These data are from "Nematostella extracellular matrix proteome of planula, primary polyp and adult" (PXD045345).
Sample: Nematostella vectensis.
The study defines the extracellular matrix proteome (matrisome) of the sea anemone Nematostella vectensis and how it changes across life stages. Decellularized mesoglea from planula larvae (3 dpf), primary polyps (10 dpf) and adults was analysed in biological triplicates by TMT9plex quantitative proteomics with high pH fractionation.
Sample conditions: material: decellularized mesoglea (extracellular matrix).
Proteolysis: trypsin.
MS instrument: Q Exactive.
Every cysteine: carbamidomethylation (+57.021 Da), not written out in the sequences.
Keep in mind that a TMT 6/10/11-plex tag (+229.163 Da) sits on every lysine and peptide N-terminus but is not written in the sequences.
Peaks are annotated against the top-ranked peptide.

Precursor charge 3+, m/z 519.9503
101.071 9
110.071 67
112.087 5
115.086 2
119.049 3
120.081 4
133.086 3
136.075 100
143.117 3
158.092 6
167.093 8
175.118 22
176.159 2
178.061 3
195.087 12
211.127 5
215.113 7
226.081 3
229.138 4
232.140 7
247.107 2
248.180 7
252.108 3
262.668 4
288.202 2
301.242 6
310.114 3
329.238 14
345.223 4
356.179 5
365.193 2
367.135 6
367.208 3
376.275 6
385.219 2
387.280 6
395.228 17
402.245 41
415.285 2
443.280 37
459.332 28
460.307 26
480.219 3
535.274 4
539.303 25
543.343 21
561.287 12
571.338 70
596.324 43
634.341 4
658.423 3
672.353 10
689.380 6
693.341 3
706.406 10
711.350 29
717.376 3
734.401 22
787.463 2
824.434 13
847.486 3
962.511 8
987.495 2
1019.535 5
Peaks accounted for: y_1 175.118, y_2 232.140, y_3 345.223, y_4 402.245, y_5 539.303, y_6 596.324, y_7 711.350, y_7^2 356.179, y_8 824.434, y_9 987.495, b_1 329.238, b_2 443.280, b_3 571.338, b_4 734.401, b_5 847.486, b_6 962.511, b_7 1019.535, y_1-NH3 158.092, y_2-NH3 215.113, y_4-NH3 385.219, y_7-H2O 693.341, b_4-NH3 717.376, a_1 301.242, a_2 415.285, a_3 543.343, a_4 706.406, int. GH-CO 167.093, int. GH 195.087, int. GHG 252.108, int. DGH 310.114, int. GHGI 365.193, int. DGHG 367.135, imm Q 101.071, imm H 110.071, imm R-NH3 112.087, imm Y 136.075
Sequence: VNQYLDGHGIGR - 99%
Modified residues: only the fixed ones
Calculated monoisotopic mass: 1556.8262 Da
Mass error: +1.8 ppm
Intensity explained: 78%
Cleavages seen: 11 of 11
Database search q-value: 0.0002
Neutral mass: 1556.829 Da
Residues the ladder does not order: none